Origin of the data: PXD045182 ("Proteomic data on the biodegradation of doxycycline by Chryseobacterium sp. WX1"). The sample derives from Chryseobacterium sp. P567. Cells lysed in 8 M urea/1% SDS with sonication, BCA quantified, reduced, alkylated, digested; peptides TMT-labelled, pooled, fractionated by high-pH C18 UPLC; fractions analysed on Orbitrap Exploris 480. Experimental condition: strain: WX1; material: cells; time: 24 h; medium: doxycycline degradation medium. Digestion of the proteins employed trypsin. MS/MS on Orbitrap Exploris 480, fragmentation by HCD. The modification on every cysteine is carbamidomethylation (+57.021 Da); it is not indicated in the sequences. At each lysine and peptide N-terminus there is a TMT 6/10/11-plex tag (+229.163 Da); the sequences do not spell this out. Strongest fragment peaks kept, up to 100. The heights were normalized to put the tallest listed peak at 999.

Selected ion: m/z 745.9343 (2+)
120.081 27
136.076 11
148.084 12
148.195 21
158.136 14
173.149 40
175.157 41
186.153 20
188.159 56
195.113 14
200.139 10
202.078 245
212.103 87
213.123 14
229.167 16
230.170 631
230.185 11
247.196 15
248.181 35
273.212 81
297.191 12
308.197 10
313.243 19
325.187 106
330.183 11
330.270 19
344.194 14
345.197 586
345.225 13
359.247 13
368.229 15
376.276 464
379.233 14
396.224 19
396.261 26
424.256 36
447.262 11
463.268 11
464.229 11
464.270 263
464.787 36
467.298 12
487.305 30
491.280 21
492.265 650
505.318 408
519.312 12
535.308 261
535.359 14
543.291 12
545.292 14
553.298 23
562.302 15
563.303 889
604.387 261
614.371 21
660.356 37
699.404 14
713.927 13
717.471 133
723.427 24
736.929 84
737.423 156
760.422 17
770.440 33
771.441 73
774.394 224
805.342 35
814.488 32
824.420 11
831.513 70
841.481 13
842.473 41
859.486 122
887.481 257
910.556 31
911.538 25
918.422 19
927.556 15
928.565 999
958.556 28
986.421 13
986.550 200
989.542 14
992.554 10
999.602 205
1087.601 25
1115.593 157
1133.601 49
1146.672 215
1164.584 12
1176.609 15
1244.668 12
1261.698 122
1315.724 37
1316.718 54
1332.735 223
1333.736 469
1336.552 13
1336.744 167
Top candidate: DFAPNLVEK
P(correct): 0.99
Mods: only the fixed ones | Monoisotopic mass: 1489.8546 Da | Precursor mass error: -0.4 ppm | Share of listed intensity explained: 76% | From protein: DUF3857 domain-containing protein (EU348_06140, A0A411DK98) | Observed mass: 1489.854 Da | Specificity: one end was not made by the enzyme
Peak labels: {"376.28": "y1", "505.32": "y2", "604.39": "y3", "717.47": "y4", "831.51": "y5", "928.57": "y6", "464.79": "y6^2", "999.60": "y7", "1146.67": "y8", "345.20": "b1", "492.27": "b2", "563.30": "b3", "660.36": "b4", "774.39": "b5", "887.48": "b6", "986.55": "b7", "1115.59": "b8", "359.25": "y1-17", "487.31": "y2-18", "814.49": "y5-17", "910.56": "y6-18", "911.54": "y6-17", "545.29": "b3-18", "464.27": "a2", "535.31": "a3", "859.49": "a6", "958.56": "a7", "1087.60": "a8", "736.93": "p-18^2", "737.42": "p-17^2", "212.10": "PN internal", "325.19": "PNL internal", "396.22": "APNL internal", "424.26": "PNLV internal", "553.30": "PNLVE internal", "120.08": "immonium F", "230.17": "intact tag"}